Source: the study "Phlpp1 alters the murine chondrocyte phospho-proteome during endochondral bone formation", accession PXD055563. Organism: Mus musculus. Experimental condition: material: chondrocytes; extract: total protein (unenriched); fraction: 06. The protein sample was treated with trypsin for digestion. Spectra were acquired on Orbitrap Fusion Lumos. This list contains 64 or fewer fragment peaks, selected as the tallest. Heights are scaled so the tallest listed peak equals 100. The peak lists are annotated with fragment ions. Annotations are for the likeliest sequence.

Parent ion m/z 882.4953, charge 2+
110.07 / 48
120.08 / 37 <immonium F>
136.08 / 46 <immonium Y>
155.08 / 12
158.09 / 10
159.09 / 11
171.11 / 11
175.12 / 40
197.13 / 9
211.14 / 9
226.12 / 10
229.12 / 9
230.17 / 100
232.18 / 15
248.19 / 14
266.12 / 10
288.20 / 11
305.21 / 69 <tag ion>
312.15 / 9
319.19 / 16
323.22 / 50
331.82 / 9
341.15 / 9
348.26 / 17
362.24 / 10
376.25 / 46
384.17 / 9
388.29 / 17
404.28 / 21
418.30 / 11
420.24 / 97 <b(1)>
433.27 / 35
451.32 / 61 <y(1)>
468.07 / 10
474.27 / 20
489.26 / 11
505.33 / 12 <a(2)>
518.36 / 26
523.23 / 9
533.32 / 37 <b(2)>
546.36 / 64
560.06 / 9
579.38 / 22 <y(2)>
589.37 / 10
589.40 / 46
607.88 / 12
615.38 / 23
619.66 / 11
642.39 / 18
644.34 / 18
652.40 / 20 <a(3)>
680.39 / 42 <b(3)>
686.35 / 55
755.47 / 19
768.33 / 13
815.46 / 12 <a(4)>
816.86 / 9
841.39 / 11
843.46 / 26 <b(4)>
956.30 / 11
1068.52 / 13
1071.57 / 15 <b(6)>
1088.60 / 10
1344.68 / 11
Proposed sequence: [TMTpro]-DIFYVENQK[TMTpro]
Confidence in the match: firm, 99%
Modified residues: a TMTpro tag on the N-terminus and a TMTpro tag on K9
Elemental formula: C69[13C]14H128N14[15N]4O23
Calculated monoisotopic mass: 1762.9751 Da
Precursor mass error: +0.5 ppm
Share of listed intensity explained: 33%
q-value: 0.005
Protein: Phosphorylated adapter RNA export protein (Phax, Q9JJT9)
Position in protein: 297-305
Neutral mass: 1762.976 Da
Residues whose order the peaks leave open: V5-E6